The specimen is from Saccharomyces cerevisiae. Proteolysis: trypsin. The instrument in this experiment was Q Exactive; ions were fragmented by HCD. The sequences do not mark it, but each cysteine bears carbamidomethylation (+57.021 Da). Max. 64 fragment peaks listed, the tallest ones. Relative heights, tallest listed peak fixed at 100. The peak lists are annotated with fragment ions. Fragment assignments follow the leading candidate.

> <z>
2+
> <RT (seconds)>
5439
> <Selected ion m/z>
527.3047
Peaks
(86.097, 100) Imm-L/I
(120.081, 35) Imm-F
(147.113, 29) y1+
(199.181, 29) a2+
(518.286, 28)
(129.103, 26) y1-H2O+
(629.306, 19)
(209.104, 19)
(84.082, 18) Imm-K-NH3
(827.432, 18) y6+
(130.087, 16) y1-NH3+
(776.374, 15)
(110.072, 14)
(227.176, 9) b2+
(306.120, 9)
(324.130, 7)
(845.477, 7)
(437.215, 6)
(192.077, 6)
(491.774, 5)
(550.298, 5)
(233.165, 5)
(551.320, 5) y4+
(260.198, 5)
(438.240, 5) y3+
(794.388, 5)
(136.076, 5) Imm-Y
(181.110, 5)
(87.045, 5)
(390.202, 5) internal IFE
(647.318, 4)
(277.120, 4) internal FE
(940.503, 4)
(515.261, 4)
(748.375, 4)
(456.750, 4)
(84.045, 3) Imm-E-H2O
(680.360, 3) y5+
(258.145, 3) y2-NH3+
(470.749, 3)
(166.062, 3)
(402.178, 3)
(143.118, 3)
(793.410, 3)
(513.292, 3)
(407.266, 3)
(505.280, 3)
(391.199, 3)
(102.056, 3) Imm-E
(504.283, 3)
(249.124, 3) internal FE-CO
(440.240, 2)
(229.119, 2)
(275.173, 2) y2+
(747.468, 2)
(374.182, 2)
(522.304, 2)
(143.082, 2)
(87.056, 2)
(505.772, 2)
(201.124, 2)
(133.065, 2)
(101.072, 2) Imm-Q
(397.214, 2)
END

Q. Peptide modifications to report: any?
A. None.

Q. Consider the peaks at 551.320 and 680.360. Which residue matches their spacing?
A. Subtraction gives 129.040, which matches the residue mass of glutamate (E) (129.043).

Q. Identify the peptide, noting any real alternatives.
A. IIFEIYQK [0.99]

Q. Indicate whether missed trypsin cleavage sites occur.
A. No, none.

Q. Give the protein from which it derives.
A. Nonsense-mediated mRNA decay protein 5 (NMD5, P46970), residues 761 to 768.

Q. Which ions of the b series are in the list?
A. b2.